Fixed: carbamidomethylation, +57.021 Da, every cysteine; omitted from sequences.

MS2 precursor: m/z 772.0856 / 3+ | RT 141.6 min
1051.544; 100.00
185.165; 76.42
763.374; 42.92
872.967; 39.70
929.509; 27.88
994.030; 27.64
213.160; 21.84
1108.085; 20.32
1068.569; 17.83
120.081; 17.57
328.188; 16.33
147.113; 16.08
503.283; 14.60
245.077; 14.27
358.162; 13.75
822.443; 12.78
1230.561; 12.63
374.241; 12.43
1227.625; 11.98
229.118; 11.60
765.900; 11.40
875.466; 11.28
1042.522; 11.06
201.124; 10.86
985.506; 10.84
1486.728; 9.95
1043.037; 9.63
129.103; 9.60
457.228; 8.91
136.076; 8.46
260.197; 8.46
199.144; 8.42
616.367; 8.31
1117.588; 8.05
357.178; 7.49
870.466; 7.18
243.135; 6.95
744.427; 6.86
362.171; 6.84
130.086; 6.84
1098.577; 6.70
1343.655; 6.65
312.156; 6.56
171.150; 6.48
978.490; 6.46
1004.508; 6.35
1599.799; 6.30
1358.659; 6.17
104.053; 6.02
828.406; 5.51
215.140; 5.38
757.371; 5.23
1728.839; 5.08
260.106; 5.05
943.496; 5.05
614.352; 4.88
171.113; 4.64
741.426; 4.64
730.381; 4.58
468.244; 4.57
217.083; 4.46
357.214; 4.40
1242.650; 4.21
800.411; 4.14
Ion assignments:
104.053 → M immonium
129.103 → y1-H2O
130.086 → y1-NH3
147.113 → y1
185.165 → a2
201.124 → int LD-CO
213.160 → b2
215.140 → int LT
217.083 → int DE-CO
229.118 → int LD
243.135 → int EL
245.077 → int DE
260.106 → int MQ
260.197 → y2
328.188 → b3
357.178 → int IEN
357.214 → y3-NH3
358.162 → int LDE
374.241 → y3
457.228 → b4
503.283 → y4
616.367 → y5
730.381 → y12++
744.427 → y6
765.900 → y13++
822.443 → y14++
872.967 → y15++
875.466 → y7
929.509 → y16++
994.030 → y17++
1004.508 → y8
1043.037 → y18-NH3++
1051.544 → y18++
1108.085 → y19++
1117.588 → y9
Proposed sequence: VLDELTLARADLEMQIENLK (almost certain)
Mods: none
Theoretical neutral mass: 2313.2250 Da
Precursor error: +4.3 ppm
Share of listed intensity explained: 69%
Cleavages seen: 17 of 19
Source protein: Keratin, type I cytoskeletal 17 (KRT17, Q04695)
Position in protein: 193-212
Protein's organism: Homo sapiens
Measured neutral mass: 2313.235 Da
Residues whose order the peaks leave open: R9-D11

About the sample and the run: Sample organism: Homo sapiens. Experimental condition: material: stimulated saliva; extract: LysC and trypsin digest; method: nano-LC C18 reversed phase, Q Exactive HF, top12 DDA HCD. Protein cleavage by trypsin. Fragment ions were generated by HCD.